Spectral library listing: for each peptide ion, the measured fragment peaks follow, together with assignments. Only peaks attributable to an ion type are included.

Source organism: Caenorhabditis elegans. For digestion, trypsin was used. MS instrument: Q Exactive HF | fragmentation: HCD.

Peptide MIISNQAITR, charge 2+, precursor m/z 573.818
84.044 (1.65) = Imm-Q-NH3
86.096 (55.32) = Imm-L/I
87.056 (1.63) = Imm-N
101.071 (3.97) = Imm-Q
104.053 (16.05) = Imm-M
173.129 (1.86) = internal-IS-CO
175.119 (5.42) = y1
187.145 (1.47) = internal-IT-CO
199.181 (7.33) = internal-II-CO
201.123 (2.12) = internal-IS
215.139 (2.44) = internal-IT
217.137 (100.00) = a2
227.176 (3.99) = internal-II
243.108 (1.91) = internal-NQ
245.132 (38.11) = b2
276.167 (5.80) = y2
389.251 (4.59) = y3
401.176 (1.46) = internal-SNQA
460.287 (7.65) = y4
588.350 (4.21) = y5
702.386 (10.82) = y6
789.422 (45.48) = y7
885.472 (2.15) = y8-NH3
902.506 (57.91) = y8
1015.579 (6.26) = y9
Posterior probability: 99%

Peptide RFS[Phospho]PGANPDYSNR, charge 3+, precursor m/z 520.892
136.076 (32.94) = Imm-Y
175.119 (35.60) = y1
304.177 (42.06) = b2
373.198 (71.58) = b3-H3PO4
376.169 (66.01) = y6 2+
527.273 (29.95) = b5-H3PO4
539.260 (98.35) = y4
598.311 (26.05) = b6-H3PO4
625.248 (65.88) = b5
654.285 (71.25) = y5
696.287 (44.51) = b6
712.352 (39.17) = b7-H3PO4
751.335 (100.00) = y6
810.328 (34.30) = b7
Posterior probability: 99%

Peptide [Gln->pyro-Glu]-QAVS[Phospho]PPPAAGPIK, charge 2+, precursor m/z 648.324
129.103 (6.35) = y1-H2O
147.113 (9.20) = y1
169.097 (5.95) = internal-PA
264.134 (15.89) = b3-H2O
351.166 (16.96) = b4-H3PO4
375.729 (6.73) = y8 2+
414.273 (7.39) = y4
424.256 (6.02) = y9 2+
448.219 (31.54) = b5-H3PO4
458.767 (5.26) = y10-H3PO4 2+
485.304 (5.34) = y5
508.302 (19.25) = y11-H3PO4 2+
599.333 (41.85) = parent-H3PO4 2+
653.399 (39.43) = y7
750.452 (100.00) = y8
847.505 (15.94) = y9
Posterior probability: 99%

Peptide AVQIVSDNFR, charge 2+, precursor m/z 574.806
84.044 (16.48) = Imm-Q-NH3
86.096 (100.00) = Imm-L/I
101.071 (54.49) = Imm-Q
120.081 (20.06) = Imm-F
143.118 (49.43) = a2
171.113 (20.23) = b2
175.119 (33.52) = y1
299.172 (40.66) = b3
638.288 (56.59) = y5
737.352 (58.05) = y6
850.433 (21.14) = y7
978.501 (18.21) = y8
Posterior probability: 99%